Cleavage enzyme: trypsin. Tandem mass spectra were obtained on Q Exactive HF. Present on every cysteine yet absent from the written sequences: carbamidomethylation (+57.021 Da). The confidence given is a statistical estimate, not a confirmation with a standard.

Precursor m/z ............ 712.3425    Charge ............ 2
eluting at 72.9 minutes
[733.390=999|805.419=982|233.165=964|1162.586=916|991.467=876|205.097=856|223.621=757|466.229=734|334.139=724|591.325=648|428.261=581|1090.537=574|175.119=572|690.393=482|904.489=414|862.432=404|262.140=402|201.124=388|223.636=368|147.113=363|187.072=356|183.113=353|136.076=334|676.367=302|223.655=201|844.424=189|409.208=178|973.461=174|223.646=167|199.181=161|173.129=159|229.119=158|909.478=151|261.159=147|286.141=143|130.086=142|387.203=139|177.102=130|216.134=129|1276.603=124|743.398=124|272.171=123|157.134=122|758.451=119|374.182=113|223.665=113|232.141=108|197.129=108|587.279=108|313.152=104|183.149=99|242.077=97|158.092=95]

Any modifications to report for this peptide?
No, none to report.

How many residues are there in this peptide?
The peptide is 13 residues long.

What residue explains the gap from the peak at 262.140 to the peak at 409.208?
Gap of 147.068 observed, consistent with residue mass 147.068 for phenylalanine (F).

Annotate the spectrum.
147.113 -> y1 +K | 262.140 -> y2 +D | 409.208 -> y3 +F | 466.229 -> y4 +G | 676.367 -> y6 +PL | 733.390 -> y7 +G | 862.432 -> y8 +E | 991.467 -> y9 +E | 1090.537 -> y10 +V | 1276.603 -> y12 +GE | 205.097 -> b2 +FG | 334.139 -> b3 +E | 130.086 -> y1-NH3 | 844.424 -> y8-H2O | 973.461 -> y9-H2O | 177.102 -> a2 | 286.141 -> internal GEV

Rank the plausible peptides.
FGEVEEGPLGFDK
Estimated confidence: secure, 99%
Looks chimeric with: FLGNSVDVYPVGR (2+, m/z 711.87): 175.119 -> y1 | 232.141 -> y2 | 261.159 -> b2 | 428.261 -> y4 | 591.325 -> y5 | 690.393 -> y6 | 805.419 -> y7 | 904.489 -> y8 | 1162.586 -> y11